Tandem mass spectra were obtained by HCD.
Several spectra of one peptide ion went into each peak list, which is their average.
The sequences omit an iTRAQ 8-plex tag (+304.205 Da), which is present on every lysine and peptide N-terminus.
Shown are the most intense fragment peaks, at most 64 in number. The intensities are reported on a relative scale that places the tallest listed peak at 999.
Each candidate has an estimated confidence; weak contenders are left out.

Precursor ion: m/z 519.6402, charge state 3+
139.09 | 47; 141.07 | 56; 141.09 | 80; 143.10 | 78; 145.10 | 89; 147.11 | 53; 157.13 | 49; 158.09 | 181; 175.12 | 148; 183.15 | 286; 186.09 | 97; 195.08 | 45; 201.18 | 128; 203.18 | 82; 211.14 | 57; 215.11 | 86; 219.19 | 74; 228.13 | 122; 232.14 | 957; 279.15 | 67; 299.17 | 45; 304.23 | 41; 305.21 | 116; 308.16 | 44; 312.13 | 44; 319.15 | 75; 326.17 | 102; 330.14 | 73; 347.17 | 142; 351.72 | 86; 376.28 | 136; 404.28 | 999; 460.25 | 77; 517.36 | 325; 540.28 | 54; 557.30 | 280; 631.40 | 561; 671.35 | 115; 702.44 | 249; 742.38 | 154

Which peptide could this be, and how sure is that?
VINALANPIDGR, firm

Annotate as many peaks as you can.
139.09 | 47 [none]; 141.07 | 56 [none]; 141.09 | 80 [none]; 143.10 | 78 [none]; 145.10 | 89 [none]; 147.11 | 53 [none]; 157.13 | 49 [none]; 158.09 | 181 [y1-17]; 175.12 | 148 [y1]; 183.15 | 286 [int. PI-28]; 186.09 | 97 [int. NA]; 195.08 | 45 [none]; 201.18 | 128 [none]; 203.18 | 82 [none]; 211.14 | 57 [int. PI]; 215.11 | 86 [y2-17]; 219.19 | 74 [none]; 228.13 | 122 [int. IN]; 232.14 | 957 [y2]; 279.15 | 67 [y5^2+]; 299.17 | 45 [int. INA]; 304.23 | 41 [none]; 305.21 | 116 [tag ion]; 308.16 | 44 [none]; 312.13 | 44 [none]; 319.15 | 75 [none]; 326.17 | 102 [int. PID]; 330.14 | 73 [y3-17]; 347.17 | 142 [y3]; 351.72 | 86 [none]; 376.28 | 136 [a1]; 404.28 | 999 [b1]; 460.25 | 77 [y4]; 517.36 | 325 [b2]; 540.28 | 54 [y5-17]; 557.30 | 280 [y5]; 631.40 | 561 [b3]; 671.35 | 115 [y6]; 702.44 | 249 [b4]; 742.38 | 154 [y7]

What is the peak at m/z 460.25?
m/z 460.25 is assigned as y4, that is, the last 4 residues (IDGR), charge 1+.

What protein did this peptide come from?
ATP synthase subunit alpha, chloroplastic (atpA, P56757), residues 108 to 119.

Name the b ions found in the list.
b1, b2, b3 and b4.